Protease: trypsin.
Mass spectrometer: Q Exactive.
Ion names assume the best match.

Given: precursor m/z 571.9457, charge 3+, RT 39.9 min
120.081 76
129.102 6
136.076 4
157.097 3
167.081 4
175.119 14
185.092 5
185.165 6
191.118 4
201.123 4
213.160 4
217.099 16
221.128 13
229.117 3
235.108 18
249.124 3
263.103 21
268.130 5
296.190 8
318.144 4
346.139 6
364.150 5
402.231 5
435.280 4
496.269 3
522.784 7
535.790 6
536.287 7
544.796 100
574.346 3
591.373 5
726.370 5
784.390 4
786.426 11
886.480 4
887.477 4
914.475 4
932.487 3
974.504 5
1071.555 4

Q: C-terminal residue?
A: Arginine [R].

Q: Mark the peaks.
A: y_1 (175.119), y_4 (591.373), y_4 2+ (296.190), y_6 2+ (402.231), y_8 2+ (496.269), y_9 2+ (544.796), y_12 2+ (726.370), b_2 (263.103), b_3 (364.150), y_4-NH3 (574.346), y_6-NH3 (786.426), y_7-NH3 (887.477), y_8-NH3 (974.504), y_9-NH3 (1071.555), y_9-H2O 2+ (535.790), y_9-NH3 2+ (536.287), b_3-H2O (346.139), a_2 (235.108), internal-PS-CO (157.097), internal-PS-H2O (167.081), internal-PS (185.092), internal-TF-CO (221.128), internal-TF (249.124), immonium F (120.081)

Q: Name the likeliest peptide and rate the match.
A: FDTFDPSTPDRLFR
Confidence in the match: 99%

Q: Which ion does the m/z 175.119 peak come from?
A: The peak at m/z 175.119 comes from y_1, that is, the last residue (R), charge 1+.

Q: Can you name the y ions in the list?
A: y1, y4, y6, y8, y9 and y12.